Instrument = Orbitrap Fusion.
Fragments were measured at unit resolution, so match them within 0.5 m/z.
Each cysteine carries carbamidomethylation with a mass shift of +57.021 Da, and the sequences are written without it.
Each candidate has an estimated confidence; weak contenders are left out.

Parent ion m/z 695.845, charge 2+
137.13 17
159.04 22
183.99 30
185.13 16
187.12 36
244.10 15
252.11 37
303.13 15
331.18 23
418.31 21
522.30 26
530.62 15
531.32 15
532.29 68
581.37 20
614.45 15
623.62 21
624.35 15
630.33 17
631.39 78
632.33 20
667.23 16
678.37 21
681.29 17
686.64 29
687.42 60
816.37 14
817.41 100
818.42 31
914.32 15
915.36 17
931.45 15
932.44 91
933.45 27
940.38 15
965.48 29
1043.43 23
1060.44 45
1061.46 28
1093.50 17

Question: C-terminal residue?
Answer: Residue: lysine (K).

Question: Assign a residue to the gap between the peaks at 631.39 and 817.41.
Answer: The two peaks differ by 186.02; this matches tryptophan (W), residue mass 186.08.

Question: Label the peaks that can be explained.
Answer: 252.11 y2+ +PK(+8.01); 418.31 y3+ +R(+10.01); 532.29 y4+ +N; 631.39 y5+ +V; 817.41 y6+ +W; 932.44 y7+ +D; 1060.44 y8+ +Q; 667.23 y11++ +SGE; 331.18 b4+; 137.13 y1-H2O+; 915.36 y7-NH3+; 1043.43 y8-NH3+; 183.99 b3-H2O+; 303.13 a4+; 686.64 parent-H2O++; 159.04 Imm-W; 632.33 y5+ iso1; 818.42 y6+ iso1; 933.45 y7+ iso1; 1061.46 y8+ iso1

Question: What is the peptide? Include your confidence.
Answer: GSGEQDWVNR(+10.01)PK(+8.01) (prob. 99%)

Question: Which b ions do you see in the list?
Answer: b4.